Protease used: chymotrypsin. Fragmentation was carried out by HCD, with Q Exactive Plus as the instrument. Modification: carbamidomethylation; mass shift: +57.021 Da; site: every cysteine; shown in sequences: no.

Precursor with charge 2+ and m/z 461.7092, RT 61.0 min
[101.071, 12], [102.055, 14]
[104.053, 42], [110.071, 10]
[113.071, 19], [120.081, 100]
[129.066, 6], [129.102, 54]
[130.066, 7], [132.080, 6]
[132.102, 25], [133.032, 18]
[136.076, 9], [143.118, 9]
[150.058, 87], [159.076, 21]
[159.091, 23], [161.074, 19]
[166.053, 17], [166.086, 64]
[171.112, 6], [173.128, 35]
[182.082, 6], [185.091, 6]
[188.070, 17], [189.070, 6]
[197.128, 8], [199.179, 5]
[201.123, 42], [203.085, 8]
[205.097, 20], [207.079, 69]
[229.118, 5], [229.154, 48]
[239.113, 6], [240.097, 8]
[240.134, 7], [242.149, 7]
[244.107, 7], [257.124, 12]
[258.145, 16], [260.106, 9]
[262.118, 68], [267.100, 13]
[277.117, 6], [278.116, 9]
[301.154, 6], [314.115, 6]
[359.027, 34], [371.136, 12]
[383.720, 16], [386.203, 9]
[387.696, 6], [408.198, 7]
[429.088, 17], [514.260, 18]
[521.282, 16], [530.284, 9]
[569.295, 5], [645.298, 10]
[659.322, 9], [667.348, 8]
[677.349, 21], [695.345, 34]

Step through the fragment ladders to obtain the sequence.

The precursor ion at m/z 461.7092 carries charge 2+, so its neutral mass is 921.404 Da.

Start at 19.018 (water plus a proton) and follow the y series from the C-terminus:
y1 150.058: +131.040 = M
y2 207.079: +57.021 = G
y3 278.116: +71.037 = A
Intact peptide (MH+) less the final y ion: 644.30 = unidentified residues

b series read N-terminus first; origin at a proton (1.007):
b(n) 258.145: +257.138 = tentatively E + K, or R + T, order unknown
b(n) 386.203: +128.058 = Q
b(n) 514.260: +128.057 = Q
b(n) 645.298: +131.038 = M
MH+ minus water minus the last b ion: 259.10 = tentatively C(+57.02) + V, or M + Q, order unknown

These steps get as far as {257.138}QQMAGM, leaving the gaps open.

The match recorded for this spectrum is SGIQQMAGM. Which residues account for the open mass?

- SGI: calculated 257.138, observed 257.138
Whole peptide: calculated 921.405 Da, measured 921.404.

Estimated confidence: confident
Fragment annotation:
| m/z | ion |
|---|---|
| 101.071 | imm. Q |
| 104.053 | imm. M |
| 150.058 | y1 |
| 189.070 | y2-H2O |
| 207.079 | y2 |
| 240.134 | b3-H2O |
| 258.145 | b3 |
| 260.106 | y3-H2O |
| 278.116 | y3 |
| 386.203 | b4 |
| 514.260 | b5 |
| 645.298 | b6 |